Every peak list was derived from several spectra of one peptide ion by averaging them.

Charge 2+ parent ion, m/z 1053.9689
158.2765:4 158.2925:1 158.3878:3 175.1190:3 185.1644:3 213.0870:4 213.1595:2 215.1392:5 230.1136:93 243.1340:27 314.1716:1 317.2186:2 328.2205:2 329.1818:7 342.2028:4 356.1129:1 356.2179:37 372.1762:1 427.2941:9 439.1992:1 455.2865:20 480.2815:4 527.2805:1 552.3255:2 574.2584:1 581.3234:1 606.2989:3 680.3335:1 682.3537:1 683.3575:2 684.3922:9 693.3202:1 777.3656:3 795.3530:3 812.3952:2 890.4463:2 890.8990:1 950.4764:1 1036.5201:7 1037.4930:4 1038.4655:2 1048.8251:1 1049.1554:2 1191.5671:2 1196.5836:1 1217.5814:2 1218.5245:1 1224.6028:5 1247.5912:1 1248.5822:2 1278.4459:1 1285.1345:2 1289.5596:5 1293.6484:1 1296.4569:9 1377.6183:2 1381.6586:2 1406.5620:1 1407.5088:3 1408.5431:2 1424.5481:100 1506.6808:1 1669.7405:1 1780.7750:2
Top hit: FYQYEEGHYLGNPGNYR (0.90)
Elemental formula: C97H127N25O29
Calculated monoisotopic mass: 2105.9232 Da
Order not shown by the fragments: F1-Q3, Y4-E6, G7-Y9, G11-N12, P13-Y16
Assignments:
  175.1190 y1
  439.1992 b3
  606.2989 y5
  777.3656 y7
  890.4463 y8
  1247.5912 y11

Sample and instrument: The biological source of the sample is Escherichia coli. Fragmentation | HCD.